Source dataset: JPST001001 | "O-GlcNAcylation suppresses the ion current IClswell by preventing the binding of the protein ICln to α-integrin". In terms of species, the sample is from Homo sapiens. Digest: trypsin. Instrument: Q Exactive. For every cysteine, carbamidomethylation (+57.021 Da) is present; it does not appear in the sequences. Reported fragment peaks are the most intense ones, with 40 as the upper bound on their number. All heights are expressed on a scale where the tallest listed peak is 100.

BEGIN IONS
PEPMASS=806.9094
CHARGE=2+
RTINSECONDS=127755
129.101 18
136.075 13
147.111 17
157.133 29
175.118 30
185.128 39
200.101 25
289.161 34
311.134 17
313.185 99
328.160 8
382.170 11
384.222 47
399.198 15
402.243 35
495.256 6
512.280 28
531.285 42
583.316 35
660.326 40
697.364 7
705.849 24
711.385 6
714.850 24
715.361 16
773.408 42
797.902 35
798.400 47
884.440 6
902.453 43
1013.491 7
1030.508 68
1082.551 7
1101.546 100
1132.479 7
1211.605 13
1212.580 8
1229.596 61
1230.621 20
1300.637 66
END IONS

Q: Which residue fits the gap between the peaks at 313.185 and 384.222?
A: Here the gap is 71.037, a match for alanine (A) with its residue mass of 71.037.

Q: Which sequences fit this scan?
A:
  ALQAQAQELEELNR | 99%

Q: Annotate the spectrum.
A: a2+ 157.133; y1+ 175.118; b2+ 185.128; QA internal 200.101; y2+ 289.161; b3+ 313.185; QAQ internal 328.160; b4+ 384.222; QAQA internal 399.198; y3+ 402.243; b5-NH3+ 495.256; b5+ 512.280; y4+ 531.285; b6+ 583.316; y5+ 660.326; y12-H2O++ 705.849; y12++ 714.850; y6+ 773.408; parent-H2O++ 797.902; parent-NH3++ 798.400; y7-H2O+ 884.440; y7+ 902.453; y8-NH3+ 1013.491; y8+ 1030.508; b10+ 1082.551; y9+ 1101.546; y10-NH3+ 1212.580; y10+ 1229.596; y11+ 1300.637